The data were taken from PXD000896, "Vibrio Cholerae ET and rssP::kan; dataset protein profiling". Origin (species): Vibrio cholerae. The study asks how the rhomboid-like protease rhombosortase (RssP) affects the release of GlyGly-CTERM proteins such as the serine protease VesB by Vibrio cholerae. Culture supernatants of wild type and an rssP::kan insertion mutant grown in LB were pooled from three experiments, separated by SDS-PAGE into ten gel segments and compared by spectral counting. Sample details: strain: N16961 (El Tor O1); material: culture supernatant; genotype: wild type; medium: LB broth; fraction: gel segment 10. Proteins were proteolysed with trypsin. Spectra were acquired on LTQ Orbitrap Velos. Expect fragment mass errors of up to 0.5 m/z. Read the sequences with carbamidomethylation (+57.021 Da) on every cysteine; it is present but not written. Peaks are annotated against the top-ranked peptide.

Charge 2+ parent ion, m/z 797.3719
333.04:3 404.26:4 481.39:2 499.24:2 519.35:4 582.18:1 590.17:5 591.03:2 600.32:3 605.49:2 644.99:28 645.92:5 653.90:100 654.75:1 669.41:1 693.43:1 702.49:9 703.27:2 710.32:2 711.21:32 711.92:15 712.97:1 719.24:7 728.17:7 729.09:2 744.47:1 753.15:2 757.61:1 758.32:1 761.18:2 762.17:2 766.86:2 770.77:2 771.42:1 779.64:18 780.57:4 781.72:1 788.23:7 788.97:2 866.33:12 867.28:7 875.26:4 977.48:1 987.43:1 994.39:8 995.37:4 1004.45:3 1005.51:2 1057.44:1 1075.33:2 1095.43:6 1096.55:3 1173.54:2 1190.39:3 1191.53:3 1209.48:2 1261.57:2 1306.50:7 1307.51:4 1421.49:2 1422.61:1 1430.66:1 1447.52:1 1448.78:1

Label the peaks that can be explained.
ion	m/z
y3 +SVK	333.04
y4 +A	404.26
y5 +D	519.35
y6 +A	590.17
y7 +E	719.24
y8 +F	866.33
y9 +Q	994.39
y10 +T	1095.43
y12 +PN	1306.50
y12^2	653.90
y13 +D	1421.49
b6	600.32
b7 +Q	728.17
b8 +F	875.26
b9 +E	1004.45
b10 +A	1075.33
b11 +D	1190.39
b12 +A	1261.57
b14 +SV	1447.52
y12-H2O^2	644.99
y13-H2O^2	702.49
b7-H2O	710.32
y13^2 or b7-NH3	711.21
precursor-H2O^2	788.23
y6 iso1	591.03
b7 iso1	729.09
y8 iso1	867.28
y9 iso1	995.37
b9 iso1	1005.51
y10 iso1	1096.55
y12 iso1	1307.51
y13 iso1	1422.61

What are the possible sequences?
ATDPNTQFEADASVK, 0.99